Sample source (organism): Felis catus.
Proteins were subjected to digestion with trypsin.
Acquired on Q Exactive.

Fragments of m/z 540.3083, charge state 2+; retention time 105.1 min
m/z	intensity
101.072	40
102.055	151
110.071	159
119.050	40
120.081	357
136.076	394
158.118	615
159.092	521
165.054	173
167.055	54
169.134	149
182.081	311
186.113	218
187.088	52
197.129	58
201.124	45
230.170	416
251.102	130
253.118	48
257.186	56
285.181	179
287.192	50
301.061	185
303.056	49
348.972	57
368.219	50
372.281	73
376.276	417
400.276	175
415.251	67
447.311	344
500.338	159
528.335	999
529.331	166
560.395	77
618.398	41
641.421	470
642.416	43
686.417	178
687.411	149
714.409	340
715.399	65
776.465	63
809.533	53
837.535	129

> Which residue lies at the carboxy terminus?
The residue is tyrosine (Y).

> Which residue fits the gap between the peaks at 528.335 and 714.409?
The gap amounts to 186.074; the matching residue is tryptophan (W) at residue mass 186.079.

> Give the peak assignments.
- immonium Q, 101.072
- immonium Y, 136.076
- immonium W, 159.092
- y1, 182.081
- tag ion, 230.170
- y2, 253.118
- b1, 287.192
- a2, 372.281
- b2, 400.276
- a3, 500.338
- b3, 528.335
- a4, 686.417
- b4, 714.409

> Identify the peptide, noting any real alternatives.
[+229.1629]-GLQWLAY [almost certain]

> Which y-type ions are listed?
y1 and y2.

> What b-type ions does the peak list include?
b1, b2, b3 and b4.

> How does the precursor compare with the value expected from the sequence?
From the calculated m/z, 540.3080, an error of +0.6 ppm follows.

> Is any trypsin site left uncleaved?
No missed sites.